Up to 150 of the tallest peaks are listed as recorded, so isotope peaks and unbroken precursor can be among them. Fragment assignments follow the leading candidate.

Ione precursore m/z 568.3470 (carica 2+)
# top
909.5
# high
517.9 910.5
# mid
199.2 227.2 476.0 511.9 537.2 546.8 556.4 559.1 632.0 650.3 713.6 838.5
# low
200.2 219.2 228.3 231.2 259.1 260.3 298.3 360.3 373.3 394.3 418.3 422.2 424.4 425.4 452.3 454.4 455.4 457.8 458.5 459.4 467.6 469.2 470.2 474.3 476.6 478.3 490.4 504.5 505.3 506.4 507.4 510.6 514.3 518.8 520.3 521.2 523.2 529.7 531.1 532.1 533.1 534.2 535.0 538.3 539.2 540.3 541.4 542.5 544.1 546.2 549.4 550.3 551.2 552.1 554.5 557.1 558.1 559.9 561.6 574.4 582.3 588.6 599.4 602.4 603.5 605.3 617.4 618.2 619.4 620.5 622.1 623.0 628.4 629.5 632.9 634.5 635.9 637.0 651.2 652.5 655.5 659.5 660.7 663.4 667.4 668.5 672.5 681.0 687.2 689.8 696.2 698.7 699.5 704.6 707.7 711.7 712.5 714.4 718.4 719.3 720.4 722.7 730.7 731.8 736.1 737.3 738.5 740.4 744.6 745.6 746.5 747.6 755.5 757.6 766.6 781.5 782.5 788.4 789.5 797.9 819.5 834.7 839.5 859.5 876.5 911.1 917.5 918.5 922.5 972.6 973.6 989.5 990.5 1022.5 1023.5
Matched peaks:
| m/z | ion |
|---|---|
| 520.3 | y4 |
| 667.4 | y5 +F |
| 781.5 | y6 +N |
| 838.5 | y7 +G |
| 909.5 | y8 +A |
| 455.4 | y8^2 |
| 1022.5 | y9 +L |
| 511.9 | y9^2 |
| 227.2 | b2 +IL |
| 298.3 | b3 +A |
| 989.5 | b9 |
| 650.3 | y5-17 |
| 199.2 | a2 |
| 521.2 | y4+i |
| 651.2 | y5-17+i |
| 668.5 | y5+i |
| 782.5 | y6+i |
| 839.5 | y7+i |
| 910.5 | y8+i |
| 990.5 | b9+i |
| 1023.5 | y9+i |
Peptide call: ILAGNFFLLK (confident)
Explained intensity: 43%; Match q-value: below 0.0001; Observed mass: 1134.679 Da

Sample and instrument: The sample was obtained from Magallana gigas. Experimental condition: material: gill mitochondria; extract: phosphoprotein-enriched mitochondrial proteins. Peptides were produced with trypsin as the protease. Expect fragment mass errors of up to 0.5 m/z.